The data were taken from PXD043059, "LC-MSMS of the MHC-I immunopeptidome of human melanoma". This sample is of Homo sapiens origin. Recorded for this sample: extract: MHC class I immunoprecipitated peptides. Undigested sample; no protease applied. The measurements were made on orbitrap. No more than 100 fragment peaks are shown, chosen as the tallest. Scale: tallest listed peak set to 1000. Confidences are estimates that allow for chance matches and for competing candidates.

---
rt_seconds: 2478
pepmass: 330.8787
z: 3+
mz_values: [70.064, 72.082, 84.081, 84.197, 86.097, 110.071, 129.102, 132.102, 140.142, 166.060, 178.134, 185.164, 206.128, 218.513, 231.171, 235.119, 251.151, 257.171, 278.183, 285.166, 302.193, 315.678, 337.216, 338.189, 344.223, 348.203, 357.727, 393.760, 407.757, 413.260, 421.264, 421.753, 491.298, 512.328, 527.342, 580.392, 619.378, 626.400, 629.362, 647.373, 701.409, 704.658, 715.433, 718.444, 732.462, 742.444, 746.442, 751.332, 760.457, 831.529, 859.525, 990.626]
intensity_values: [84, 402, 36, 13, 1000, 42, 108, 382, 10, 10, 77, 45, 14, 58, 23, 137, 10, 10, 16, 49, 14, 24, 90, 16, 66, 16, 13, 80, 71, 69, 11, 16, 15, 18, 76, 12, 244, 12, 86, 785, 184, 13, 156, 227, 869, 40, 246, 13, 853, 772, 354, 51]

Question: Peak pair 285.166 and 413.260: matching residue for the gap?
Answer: The gap equals 128.094 and corresponds to lysine (K), which has a residue mass of 128.095.

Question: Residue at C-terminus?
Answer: It is leucine or isoleucine (L/I).

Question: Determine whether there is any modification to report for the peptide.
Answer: No, none.

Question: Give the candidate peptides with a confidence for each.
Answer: RAGKPHLVL
Certainty: very high
Alternatives: none close

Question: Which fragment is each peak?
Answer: 132.102 [y1], 231.171 [y2], 285.166 [b3], 413.260 [b4], 647.373 [b6], 760.457 [b7], 859.525 [b8], 629.362 [b6-H2O], 315.678 [b6-NH3(2+)], 742.444 [b7-H2O], 421.264 [b8-H2O(2+)], 421.753 [b8-NH3(2+)], 257.171 [a3], 619.378 [a6], 732.462 [a7], 831.529 [a8], 990.626 [parent], 235.119 [internal PH], 251.151 [internal HL], 348.203 [internal PHL], 70.064 [P immonium], 72.082 [V immonium], 84.081 [K-NH3 immonium], 86.097 [L/I immonium], 110.071 [H immonium]